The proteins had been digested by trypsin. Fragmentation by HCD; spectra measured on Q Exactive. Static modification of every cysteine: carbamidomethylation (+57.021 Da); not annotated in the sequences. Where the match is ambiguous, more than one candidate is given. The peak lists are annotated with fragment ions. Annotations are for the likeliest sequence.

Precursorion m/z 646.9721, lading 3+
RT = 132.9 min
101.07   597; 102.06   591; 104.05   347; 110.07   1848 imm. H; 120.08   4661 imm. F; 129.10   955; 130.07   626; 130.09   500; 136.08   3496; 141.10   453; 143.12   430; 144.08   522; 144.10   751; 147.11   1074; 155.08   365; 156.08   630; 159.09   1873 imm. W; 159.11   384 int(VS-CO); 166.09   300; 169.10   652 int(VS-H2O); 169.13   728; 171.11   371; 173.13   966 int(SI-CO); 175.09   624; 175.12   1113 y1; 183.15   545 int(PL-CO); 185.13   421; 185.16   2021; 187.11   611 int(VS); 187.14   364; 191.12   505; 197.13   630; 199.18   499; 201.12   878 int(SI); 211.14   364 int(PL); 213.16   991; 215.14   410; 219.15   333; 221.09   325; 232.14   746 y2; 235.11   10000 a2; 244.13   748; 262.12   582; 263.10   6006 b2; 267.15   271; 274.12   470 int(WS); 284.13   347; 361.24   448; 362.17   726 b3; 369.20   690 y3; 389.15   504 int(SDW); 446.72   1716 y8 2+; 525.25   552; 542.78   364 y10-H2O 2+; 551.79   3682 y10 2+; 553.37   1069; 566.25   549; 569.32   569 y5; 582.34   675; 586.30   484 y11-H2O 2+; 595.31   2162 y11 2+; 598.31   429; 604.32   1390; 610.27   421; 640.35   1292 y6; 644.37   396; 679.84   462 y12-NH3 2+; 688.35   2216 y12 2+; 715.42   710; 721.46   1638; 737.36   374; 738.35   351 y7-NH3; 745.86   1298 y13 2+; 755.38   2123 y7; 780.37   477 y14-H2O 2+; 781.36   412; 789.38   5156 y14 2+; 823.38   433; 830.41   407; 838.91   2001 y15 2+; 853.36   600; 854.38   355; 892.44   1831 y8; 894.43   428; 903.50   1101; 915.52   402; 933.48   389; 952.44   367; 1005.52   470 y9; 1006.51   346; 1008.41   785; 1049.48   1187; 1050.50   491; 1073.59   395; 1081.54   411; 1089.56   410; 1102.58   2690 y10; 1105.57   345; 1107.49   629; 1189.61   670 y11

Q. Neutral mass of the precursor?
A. 1937.894 Da, where the mass equals 3 times (m/z − 1.00728).

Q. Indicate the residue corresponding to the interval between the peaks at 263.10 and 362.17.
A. They sit 99.07 apart, and that matches valine (V) (residue mass 99.07).

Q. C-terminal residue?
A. Arginine, i.e. R.

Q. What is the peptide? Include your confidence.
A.
* DFVSDWSPLHDASIHGR [99%]

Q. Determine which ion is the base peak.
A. m/z 235.11: a2, the first 2 residues (DF), charge 1+, minus CO.

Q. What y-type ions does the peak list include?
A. y1, y2, y3, y5, y6, y7, y8, y9, y10, y11, y12, y13, y14 and y15.

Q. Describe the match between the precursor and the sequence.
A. Theoretical m/z 646.9746; mass error -3.9 ppm.